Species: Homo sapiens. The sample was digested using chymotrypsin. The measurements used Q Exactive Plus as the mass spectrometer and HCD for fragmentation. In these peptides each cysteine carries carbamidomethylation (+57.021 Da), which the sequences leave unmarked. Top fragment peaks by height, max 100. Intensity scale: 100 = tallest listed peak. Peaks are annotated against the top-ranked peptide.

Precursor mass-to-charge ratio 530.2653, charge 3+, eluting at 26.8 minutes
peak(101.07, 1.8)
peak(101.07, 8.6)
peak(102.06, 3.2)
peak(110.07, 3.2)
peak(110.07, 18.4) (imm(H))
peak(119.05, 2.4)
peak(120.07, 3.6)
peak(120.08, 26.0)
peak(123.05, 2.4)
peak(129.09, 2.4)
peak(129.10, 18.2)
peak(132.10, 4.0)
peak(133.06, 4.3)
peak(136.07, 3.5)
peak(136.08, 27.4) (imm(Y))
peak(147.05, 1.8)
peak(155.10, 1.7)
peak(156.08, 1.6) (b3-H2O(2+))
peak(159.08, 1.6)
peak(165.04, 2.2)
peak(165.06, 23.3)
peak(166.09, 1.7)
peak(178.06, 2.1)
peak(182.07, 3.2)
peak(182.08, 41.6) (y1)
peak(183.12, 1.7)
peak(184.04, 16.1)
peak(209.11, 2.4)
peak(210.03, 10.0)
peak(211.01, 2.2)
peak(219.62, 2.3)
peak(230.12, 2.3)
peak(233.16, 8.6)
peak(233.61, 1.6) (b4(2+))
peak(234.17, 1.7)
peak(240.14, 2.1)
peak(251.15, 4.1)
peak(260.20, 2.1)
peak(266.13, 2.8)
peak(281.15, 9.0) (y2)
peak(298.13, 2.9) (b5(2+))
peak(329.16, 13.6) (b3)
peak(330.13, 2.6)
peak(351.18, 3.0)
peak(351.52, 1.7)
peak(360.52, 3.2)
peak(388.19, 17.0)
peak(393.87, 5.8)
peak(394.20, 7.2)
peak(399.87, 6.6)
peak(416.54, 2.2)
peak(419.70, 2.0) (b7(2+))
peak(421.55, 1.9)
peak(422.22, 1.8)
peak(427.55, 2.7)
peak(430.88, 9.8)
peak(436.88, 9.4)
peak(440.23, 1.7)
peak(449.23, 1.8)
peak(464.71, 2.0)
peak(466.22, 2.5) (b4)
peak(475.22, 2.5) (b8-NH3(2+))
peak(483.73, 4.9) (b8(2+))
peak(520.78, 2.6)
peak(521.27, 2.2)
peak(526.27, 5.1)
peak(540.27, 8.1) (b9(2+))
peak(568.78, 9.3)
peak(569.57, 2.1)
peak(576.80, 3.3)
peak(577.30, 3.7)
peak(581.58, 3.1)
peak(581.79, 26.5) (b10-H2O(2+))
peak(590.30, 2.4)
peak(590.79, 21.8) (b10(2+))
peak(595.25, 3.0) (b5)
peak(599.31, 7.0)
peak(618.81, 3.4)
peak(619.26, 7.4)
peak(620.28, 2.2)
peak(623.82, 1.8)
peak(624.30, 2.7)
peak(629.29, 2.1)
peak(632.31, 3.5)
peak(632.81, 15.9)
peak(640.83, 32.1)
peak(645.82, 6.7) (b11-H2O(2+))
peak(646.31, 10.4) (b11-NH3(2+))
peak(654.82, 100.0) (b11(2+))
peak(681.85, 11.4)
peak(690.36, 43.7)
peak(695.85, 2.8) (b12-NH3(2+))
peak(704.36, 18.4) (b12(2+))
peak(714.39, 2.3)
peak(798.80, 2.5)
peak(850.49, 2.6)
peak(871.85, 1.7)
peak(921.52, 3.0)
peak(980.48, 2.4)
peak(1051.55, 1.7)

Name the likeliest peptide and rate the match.
RGN[Deamidated]HESRQITQVY (near certain)

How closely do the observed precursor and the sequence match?
Calculation gives m/z 530.2657, hence an error of -0.8 ppm.